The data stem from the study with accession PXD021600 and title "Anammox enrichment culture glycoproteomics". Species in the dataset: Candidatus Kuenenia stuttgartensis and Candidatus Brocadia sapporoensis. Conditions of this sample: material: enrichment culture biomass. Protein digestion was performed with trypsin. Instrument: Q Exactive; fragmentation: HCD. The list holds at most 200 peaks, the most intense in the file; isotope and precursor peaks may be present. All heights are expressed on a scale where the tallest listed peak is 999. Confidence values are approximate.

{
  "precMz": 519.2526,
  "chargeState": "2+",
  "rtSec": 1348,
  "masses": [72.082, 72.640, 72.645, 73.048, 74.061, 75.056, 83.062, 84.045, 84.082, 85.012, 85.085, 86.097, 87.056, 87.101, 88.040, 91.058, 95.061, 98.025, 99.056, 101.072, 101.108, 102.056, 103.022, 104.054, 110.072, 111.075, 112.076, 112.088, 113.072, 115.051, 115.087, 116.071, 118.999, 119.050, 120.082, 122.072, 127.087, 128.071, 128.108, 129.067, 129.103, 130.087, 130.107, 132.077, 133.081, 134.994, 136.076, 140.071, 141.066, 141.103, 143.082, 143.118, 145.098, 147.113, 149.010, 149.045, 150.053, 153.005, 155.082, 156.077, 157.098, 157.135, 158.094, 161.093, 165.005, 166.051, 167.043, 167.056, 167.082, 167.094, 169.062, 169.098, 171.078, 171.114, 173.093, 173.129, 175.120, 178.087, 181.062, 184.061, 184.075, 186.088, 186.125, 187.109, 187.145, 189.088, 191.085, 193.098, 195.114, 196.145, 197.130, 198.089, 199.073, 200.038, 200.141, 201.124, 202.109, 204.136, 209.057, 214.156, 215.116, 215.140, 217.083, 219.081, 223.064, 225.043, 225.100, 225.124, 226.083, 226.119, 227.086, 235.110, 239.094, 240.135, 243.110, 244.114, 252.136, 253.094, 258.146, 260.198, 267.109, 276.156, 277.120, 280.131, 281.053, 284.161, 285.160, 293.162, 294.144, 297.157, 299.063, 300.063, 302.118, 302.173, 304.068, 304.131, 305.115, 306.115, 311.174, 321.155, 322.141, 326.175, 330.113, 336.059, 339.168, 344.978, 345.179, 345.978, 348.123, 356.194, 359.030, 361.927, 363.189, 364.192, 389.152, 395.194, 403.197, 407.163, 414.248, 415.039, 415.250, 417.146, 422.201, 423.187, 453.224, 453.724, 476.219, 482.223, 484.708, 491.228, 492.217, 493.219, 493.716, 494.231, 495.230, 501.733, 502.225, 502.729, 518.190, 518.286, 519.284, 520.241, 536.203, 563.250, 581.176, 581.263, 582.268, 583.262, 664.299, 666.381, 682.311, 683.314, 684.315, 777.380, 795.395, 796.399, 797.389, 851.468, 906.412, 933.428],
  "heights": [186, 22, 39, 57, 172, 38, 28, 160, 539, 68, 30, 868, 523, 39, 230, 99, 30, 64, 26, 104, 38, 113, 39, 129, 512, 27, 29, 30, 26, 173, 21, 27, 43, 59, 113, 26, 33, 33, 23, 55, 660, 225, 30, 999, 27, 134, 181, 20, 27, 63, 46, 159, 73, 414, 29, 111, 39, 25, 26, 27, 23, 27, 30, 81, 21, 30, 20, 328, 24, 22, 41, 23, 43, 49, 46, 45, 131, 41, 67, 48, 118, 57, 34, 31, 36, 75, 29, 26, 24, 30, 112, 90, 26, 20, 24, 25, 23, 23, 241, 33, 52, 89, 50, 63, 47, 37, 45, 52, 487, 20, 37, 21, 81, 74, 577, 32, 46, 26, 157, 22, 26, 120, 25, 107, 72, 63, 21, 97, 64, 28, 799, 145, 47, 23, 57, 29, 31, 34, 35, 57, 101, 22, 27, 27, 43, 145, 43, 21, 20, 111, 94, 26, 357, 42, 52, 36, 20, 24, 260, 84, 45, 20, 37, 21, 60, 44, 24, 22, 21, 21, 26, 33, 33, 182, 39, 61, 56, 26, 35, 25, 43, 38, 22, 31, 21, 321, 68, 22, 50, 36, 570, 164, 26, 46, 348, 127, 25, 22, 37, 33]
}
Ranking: {"NQLTSMSEK": 0.99}
Formula: C41H72N12O17S
Calculated monoisotopic mass: 1036.4859 Da
Intensity explained: 45%
Backbone bonds with an ion: 7 of 8
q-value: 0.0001
Protein: Flagellar motor rotation protein MotB (MotB, Q1PZJ0)
Position in protein: 51-59
Protein's organism: Kuenenia stuttgartiensis
Observed mass: 1036.491 Da
Order taken from the database: N1-Q2
Peaks accounted for:
mz,ion
147.113,y1
276.156,y2
363.189,y3
494.231,y4
581.263,y5
682.311,y6
795.395,y7
243.110,b2
356.194,b3
129.103,y1-H2O
130.087,y1-NH3
258.146,y2-H2O
345.179,y3-H2O
476.219,y4-H2O
563.250,y5-H2O
664.299,y6-H2O
777.380,y7-H2O
453.224,y8-H2O^2+
225.100,b2-H2O
226.083,b2-NH3
339.168,b3-NH3
87.056,a1
215.116,a2
284.161,internal-LTS-H2O
302.173,internal-LTS
306.115,internal-SMS
330.113,internal-MSE-H2O
348.123,internal-MSE
407.163,internal-TSMS
74.061,immonium T
84.045,immonium E-H2O
84.082,immonium K-NH3
86.097,immonium L/I
101.072,immonium Q
101.108,immonium K
102.056,immonium E
104.054,immonium M
85.085,immonium K-NH3 M+1
87.101,immonium L/I M+1
130.107,y1-H2O M+1
227.086,b2-NH3 M+1
244.114,b2 M+1
364.192,y3 M+1
453.724,y8-H2O^2+ M+1
495.230,y4 M+1
582.268,y5 M+1
683.314,y6 M+1
684.315,y6 M+2
796.399,y7 M+1